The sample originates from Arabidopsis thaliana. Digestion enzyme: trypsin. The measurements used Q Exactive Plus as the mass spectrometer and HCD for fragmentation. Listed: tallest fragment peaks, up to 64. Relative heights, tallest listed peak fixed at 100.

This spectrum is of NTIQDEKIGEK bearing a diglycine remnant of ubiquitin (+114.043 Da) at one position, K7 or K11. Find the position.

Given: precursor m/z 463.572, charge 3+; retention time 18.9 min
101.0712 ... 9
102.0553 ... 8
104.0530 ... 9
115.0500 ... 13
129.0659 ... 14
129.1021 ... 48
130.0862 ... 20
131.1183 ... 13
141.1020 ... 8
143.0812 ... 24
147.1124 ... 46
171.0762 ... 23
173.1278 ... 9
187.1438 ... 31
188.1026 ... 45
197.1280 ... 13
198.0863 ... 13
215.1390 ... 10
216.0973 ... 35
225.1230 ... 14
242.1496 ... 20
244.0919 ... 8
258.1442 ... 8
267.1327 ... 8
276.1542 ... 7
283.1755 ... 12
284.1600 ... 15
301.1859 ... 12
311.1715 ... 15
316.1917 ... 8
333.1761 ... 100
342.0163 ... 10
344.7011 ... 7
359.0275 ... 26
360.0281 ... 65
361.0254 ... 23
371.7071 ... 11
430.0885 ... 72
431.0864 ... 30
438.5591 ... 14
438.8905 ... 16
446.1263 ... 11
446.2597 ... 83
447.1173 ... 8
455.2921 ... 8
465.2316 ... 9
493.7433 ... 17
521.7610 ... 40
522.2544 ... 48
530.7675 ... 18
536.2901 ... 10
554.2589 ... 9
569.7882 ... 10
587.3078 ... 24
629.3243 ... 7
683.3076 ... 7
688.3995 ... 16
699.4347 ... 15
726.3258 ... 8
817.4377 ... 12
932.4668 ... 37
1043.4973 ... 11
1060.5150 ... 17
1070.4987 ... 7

The site turns out to be K7: NTIQDEK(+114.04)IGEK. It is K7, and not K11, that fits y1+ at 147.1124, y3+ at 333.1761 and y4+ at 446.2597.

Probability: 0.99
Assigned peaks: 101.0712 = imm Q; 102.0553 = imm E; 129.1021 = y1-H2O+; 130.0862 = y1-NH3+; 147.1124 = y1+; 187.1438 = int(TI-CO); 188.1026 = a2+; 197.1280 = int(TI-H2O); 198.0863 = b2-H2O+; 215.1390 = int(TI); 216.0973 = b2+; 242.1496 = int(IQ); 244.0919 = int(QD); 258.1442 = y2-H2O+; 276.1542 = y2+; 301.1859 = a3+; 311.1715 = b3-H2O+; 333.1761 = y3+; 344.7011 = y5++; 446.2597 = y4+; 521.7610 = y8-H2O++; 522.2544 = y8-NH3++; 530.7675 = y8++; 554.2589 = b5-H2O+; 587.3078 = y9++; 629.3243 = y10-NH3++; 688.3995 = y5+; 817.4377 = y6+; 932.4668 = y7+; 1043.4973 = y8-NH3+; 1060.5150 = y8+